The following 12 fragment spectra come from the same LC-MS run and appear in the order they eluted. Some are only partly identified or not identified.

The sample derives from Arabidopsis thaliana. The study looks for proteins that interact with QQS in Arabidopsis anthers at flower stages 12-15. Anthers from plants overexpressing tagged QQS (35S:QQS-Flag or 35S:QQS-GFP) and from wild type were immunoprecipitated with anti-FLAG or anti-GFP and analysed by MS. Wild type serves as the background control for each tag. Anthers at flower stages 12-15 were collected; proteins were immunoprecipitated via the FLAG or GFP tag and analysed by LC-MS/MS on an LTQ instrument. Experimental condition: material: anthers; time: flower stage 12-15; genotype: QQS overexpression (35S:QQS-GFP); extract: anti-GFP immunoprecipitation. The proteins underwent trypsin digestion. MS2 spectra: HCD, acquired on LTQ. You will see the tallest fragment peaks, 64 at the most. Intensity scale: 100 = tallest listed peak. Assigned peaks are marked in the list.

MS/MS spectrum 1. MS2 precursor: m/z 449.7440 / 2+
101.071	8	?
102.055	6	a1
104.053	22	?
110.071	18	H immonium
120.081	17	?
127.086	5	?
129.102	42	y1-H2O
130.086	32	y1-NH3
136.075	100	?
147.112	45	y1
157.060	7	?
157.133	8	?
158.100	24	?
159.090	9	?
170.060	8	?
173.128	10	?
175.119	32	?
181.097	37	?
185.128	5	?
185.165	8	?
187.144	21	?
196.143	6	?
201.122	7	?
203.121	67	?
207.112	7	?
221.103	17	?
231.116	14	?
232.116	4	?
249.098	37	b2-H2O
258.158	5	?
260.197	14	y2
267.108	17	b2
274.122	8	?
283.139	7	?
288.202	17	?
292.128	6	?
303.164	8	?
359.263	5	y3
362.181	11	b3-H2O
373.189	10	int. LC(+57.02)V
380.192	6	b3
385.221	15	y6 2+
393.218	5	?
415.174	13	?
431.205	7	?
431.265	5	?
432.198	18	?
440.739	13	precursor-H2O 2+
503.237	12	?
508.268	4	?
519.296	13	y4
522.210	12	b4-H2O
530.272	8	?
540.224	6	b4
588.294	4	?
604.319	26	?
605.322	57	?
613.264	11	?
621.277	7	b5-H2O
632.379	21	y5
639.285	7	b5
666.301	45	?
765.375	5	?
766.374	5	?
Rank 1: EHLC(+57.02)VLK
Estimated probability: 99%
Bond coverage: 6 of 6
Measured neutral mass: 897.473 Da
Residues the ladder does not order: none

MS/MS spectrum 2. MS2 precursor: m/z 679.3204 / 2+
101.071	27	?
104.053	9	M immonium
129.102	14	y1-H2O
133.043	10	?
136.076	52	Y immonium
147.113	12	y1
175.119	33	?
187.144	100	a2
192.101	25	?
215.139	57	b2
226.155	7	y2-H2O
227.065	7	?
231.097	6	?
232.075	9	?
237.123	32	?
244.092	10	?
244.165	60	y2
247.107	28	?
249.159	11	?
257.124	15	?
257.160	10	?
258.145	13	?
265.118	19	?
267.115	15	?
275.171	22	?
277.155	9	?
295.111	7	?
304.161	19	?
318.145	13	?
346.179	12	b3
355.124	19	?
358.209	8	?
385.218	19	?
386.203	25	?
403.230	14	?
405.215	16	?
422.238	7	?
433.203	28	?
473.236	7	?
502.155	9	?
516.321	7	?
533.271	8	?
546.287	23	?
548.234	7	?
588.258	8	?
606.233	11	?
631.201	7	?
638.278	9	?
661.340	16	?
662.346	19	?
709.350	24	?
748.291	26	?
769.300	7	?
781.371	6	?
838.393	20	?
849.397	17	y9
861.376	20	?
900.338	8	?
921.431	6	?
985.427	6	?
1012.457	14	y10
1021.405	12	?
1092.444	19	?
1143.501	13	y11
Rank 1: TIMYTSGTSGDPK
Estimated probability: 85%
Bond coverage: 5 of 12
Measured neutral mass: 1356.626 Da
Residues the ladder does not order: T1-I2, T5-D11

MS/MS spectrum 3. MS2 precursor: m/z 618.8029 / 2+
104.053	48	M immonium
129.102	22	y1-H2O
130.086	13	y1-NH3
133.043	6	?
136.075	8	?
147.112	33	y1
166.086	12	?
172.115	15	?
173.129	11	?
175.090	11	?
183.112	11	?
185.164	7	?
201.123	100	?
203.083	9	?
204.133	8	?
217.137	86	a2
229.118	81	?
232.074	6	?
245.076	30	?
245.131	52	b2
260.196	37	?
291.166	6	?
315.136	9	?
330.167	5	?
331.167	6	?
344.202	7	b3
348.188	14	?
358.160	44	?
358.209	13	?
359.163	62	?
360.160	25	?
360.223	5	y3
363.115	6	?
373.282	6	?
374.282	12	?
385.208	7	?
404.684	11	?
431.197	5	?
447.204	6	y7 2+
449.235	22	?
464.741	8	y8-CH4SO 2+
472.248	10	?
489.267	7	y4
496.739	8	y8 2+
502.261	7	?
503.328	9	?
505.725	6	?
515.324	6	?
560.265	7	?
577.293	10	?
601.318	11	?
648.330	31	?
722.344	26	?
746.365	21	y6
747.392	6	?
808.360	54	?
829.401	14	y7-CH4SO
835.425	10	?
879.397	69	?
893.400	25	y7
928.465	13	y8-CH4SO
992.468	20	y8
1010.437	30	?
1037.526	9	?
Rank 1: MLVM(+15.99)EQENVK
Estimated probability: 99%
Bond coverage: 6 of 9
Measured neutral mass: 1235.591 Da
Residues the ladder does not order: M1-L2, E5-Q6, N8-V9

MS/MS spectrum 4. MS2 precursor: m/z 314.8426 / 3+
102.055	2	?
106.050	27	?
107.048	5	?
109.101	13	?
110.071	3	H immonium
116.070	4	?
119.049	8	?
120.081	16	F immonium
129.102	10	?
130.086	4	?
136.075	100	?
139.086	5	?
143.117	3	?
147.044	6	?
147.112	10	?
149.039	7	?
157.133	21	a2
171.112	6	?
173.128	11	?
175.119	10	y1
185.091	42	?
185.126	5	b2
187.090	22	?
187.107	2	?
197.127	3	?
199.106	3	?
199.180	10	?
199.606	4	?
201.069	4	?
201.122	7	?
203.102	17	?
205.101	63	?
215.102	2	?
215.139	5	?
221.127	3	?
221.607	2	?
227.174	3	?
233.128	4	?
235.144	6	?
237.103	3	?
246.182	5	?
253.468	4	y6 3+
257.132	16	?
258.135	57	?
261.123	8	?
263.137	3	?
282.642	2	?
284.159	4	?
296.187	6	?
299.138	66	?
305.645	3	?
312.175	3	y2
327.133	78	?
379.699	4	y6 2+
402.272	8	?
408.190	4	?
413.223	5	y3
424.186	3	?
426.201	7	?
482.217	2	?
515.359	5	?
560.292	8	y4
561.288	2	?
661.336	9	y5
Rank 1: ALPTFTHR
Estimated probability: 80%
Measured neutral mass: 941.506 Da

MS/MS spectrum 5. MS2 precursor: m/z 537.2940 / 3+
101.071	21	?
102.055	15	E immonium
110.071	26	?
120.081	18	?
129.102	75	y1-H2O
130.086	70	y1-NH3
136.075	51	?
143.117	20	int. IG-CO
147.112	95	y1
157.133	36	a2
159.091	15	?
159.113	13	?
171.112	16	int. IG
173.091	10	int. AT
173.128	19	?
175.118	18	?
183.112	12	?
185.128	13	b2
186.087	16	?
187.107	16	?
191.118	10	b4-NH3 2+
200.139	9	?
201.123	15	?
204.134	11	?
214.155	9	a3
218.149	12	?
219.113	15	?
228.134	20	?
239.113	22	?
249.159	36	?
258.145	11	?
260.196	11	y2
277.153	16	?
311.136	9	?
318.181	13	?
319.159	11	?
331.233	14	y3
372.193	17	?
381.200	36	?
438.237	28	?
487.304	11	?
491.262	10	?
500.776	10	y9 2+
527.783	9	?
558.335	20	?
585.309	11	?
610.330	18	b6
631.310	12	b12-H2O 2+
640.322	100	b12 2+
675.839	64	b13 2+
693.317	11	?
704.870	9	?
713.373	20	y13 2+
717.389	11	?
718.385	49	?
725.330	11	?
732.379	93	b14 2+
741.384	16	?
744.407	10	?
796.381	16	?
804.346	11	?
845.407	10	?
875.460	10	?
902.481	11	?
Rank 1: AIGRPDEATRPDALK
Estimated probability: 85%
Bond coverage: 5 of 14
Measured neutral mass: 1608.860 Da
Residues the ladder does not order: A1-I2, G3-D6, E7-D12

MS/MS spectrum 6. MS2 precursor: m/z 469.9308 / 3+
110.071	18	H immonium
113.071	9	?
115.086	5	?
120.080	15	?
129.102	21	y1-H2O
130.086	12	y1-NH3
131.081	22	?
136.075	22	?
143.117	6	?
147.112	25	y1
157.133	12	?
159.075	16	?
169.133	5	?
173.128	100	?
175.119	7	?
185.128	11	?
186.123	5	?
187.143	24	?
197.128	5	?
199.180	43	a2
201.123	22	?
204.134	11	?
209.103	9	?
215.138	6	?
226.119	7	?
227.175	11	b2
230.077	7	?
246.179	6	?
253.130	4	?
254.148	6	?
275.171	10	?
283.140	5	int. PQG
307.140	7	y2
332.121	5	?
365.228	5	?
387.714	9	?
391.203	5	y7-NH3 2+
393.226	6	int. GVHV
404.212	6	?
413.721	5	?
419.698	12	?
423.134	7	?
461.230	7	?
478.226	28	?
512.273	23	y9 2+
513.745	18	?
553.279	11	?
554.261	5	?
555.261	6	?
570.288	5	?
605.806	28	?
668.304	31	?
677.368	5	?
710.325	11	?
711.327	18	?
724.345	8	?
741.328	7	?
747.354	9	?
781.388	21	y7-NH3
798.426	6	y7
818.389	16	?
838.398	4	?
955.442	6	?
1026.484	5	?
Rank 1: LISAPQGVHVVC(+57.02)K
Estimated probability: 80%
Measured neutral mass: 1406.771 Da

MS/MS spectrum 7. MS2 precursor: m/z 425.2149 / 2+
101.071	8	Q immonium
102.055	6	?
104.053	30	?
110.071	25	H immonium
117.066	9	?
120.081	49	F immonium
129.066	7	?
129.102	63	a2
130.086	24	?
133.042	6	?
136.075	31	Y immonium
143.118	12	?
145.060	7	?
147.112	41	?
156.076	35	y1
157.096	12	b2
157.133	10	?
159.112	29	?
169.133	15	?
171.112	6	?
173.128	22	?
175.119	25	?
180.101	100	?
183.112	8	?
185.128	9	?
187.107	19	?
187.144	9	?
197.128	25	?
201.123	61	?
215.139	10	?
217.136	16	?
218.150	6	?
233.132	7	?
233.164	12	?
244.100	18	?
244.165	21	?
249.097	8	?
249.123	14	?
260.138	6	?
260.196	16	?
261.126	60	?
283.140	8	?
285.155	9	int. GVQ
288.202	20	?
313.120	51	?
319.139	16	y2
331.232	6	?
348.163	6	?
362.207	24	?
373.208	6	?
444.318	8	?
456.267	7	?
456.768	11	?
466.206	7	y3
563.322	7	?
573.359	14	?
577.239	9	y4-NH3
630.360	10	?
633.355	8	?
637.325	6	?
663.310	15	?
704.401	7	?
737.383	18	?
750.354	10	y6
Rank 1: VGVQFYH
Estimated probability: 80%
Measured neutral mass: 848.415 Da

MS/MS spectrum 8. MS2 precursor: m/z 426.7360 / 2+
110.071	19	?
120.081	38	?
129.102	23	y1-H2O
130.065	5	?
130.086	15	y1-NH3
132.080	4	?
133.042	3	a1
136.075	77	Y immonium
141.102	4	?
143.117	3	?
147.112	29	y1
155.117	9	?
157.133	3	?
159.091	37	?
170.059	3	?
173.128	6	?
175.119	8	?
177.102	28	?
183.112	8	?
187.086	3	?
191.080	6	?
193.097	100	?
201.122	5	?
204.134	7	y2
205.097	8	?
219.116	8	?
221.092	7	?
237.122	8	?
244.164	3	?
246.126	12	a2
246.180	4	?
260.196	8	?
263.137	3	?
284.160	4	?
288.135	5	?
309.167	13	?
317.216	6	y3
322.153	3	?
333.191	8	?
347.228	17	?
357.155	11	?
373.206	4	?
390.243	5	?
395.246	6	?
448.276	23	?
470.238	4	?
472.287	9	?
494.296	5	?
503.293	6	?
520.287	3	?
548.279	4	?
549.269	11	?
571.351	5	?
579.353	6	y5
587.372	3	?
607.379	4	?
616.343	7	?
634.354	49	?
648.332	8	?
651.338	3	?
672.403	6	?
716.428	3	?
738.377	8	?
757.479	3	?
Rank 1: C(+57.02)LYVLGK
Estimated probability: 45%
Measured neutral mass: 851.457 Da

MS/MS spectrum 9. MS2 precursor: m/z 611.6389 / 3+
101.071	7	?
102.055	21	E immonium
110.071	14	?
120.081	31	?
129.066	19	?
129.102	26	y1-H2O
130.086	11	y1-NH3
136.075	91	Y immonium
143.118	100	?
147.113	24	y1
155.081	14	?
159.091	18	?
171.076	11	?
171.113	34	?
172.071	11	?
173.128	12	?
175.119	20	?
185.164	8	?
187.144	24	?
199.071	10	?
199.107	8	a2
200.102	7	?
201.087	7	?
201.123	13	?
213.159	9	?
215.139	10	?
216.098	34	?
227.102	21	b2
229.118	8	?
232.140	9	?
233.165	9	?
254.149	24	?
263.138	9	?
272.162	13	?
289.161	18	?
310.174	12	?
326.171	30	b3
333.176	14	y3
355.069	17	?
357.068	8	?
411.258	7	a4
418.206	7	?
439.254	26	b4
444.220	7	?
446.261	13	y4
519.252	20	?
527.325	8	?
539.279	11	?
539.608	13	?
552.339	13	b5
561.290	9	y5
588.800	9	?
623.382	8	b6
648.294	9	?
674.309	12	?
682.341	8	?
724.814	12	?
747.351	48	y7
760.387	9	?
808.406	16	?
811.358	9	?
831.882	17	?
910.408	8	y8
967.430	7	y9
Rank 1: PEVIIAENGYGEDLGEK
Estimated probability: 99%
Bond coverage: 12 of 16
Measured neutral mass: 1831.895 Da
Residues the ladder does not order: P1-E2, E7-N8, G11-E12, G15-E16

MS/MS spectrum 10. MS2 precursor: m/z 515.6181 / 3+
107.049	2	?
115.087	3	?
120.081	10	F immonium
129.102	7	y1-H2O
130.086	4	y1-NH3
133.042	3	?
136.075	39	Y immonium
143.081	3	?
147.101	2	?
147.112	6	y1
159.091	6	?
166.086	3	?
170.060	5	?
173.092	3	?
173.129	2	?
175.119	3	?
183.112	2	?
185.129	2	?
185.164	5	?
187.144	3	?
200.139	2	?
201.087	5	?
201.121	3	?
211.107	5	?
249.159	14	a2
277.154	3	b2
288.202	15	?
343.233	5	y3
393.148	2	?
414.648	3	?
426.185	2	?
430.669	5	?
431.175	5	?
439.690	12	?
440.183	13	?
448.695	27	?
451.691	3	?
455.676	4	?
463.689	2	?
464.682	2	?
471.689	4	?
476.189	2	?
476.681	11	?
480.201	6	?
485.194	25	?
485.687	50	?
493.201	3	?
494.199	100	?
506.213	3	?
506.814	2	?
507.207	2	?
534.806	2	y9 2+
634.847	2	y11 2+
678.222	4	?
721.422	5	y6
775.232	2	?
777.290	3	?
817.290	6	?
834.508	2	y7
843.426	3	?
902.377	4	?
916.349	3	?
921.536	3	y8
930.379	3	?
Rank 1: YLAEFSISYKPVK
Estimated probability: 95%
Bond coverage: 7 of 12
Measured neutral mass: 1543.832 Da
Residues the ladder does not order: Y1-L2, A3-E4, S8-K10, P11-V12

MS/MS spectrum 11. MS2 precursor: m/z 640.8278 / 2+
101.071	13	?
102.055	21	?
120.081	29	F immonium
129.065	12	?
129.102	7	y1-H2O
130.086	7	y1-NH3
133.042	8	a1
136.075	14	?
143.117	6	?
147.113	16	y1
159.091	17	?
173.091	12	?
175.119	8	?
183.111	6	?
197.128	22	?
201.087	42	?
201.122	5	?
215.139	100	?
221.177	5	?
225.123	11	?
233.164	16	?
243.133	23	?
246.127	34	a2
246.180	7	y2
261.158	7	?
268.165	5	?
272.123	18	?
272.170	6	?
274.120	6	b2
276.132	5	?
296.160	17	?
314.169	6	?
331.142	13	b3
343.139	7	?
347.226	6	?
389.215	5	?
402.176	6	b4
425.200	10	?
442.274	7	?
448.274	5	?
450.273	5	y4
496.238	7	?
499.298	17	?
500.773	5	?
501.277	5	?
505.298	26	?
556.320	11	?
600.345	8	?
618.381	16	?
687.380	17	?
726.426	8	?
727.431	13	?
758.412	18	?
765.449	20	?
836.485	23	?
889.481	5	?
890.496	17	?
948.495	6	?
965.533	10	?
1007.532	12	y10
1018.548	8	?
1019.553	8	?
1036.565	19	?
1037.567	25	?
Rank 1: C(+57.02)LGAIC(+57.02)GVGFVK
Estimated probability: 85%
Bond coverage: 6 of 11
Measured neutral mass: 1279.641 Da
Residues the ladder does not order: C1-L2, I5-V8, G9-F10

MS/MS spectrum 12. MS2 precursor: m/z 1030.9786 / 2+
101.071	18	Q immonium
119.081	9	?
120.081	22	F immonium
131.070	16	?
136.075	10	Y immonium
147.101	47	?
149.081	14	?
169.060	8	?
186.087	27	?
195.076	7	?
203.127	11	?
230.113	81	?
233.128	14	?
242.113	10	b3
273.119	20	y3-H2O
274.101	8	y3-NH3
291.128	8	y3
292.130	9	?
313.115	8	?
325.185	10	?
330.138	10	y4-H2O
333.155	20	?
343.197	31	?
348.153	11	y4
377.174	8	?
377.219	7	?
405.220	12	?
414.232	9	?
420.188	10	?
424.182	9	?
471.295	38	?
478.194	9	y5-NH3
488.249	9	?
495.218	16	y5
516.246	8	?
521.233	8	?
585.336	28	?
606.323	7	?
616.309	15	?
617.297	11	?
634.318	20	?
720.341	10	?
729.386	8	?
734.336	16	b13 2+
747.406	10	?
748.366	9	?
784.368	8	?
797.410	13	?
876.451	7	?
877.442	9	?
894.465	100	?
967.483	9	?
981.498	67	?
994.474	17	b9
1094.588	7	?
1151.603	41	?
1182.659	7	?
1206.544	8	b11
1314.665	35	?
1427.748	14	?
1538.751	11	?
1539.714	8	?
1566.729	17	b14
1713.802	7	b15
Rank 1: SGPYGQTFRPDNFVFGQSG
Estimated probability: 90%
Bond coverage: 7 of 18
Measured neutral mass: 2059.943 Da
Residues the ladder does not order: S1-P3, Y4-R9, P10-D11, N12-F13, Q17-G19